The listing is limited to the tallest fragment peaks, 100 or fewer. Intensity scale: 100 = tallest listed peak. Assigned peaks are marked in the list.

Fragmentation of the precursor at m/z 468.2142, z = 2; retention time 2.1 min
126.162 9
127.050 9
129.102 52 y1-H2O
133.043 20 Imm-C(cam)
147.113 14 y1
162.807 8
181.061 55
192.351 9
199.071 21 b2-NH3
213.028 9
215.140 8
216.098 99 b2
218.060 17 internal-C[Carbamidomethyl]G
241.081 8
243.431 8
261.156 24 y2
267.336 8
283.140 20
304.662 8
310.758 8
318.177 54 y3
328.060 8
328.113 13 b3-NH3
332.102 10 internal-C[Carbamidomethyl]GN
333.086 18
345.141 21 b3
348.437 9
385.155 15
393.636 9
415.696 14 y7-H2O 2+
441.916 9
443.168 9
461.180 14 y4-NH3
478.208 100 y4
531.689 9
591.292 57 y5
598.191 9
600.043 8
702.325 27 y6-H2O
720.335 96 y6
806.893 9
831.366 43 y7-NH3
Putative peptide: SQELC[Carbamidomethyl]GNK [99%]
Formula: C36H62N12O15S | Error: -4.3 ppm | Explained intensity: 72% | Bonds covered: 6 of 7 | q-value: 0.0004 | Measured neutral mass: 934.414 Da | Residues the ladder does not order: S1-Q2

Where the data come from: Cleaved with trypsin. Measured on Q Exactive.